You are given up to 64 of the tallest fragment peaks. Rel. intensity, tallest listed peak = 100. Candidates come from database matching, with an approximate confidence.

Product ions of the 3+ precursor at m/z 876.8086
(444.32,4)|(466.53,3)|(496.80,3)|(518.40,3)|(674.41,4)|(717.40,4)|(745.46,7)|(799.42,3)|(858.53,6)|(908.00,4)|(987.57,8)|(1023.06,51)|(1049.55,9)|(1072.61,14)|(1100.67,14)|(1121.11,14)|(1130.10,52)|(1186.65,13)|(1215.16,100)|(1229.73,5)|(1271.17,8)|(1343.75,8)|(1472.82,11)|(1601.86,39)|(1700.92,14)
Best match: AQGLS[Formyl]VGSSLVEEDKLELATELLAK
Estimated confidence: 0.90
Elemental formula: C114H194N28O42
Mass error: +5.1 ppm
Cleavages seen: 15 of 24
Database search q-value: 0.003
Organism: Arabidopsis thaliana
Residues the ladder does not order: A1-Q2, G7-L10, D14-K15, T20-E21, L22-K25
Annotated peaks:
444.32 y4
674.41 y6
745.46 y7
858.53 y8
987.57 y9
1100.67 y10
1343.75 y12
1472.82 y13
1601.86 y14
1700.92 y15
1023.06 y19^2+
1072.61 y20^2+
1130.10 y21^2+
1186.65 y22^2+
1215.16 y23^2+
1121.11 y21-H2O^2+

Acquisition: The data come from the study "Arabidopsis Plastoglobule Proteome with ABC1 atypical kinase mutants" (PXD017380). Biological source: Arabidopsis thaliana. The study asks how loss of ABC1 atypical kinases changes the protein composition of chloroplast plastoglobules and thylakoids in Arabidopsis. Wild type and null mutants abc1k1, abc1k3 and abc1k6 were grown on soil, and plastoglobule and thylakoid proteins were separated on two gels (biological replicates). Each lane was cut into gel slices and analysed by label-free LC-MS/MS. Experimental condition: strain: Col-0; time: 2.5 weeks growth; medium: soil, 16 hour photoperiod. Enzymatic digestion was performed using trypsin. The peptides were measured on Q Exactive.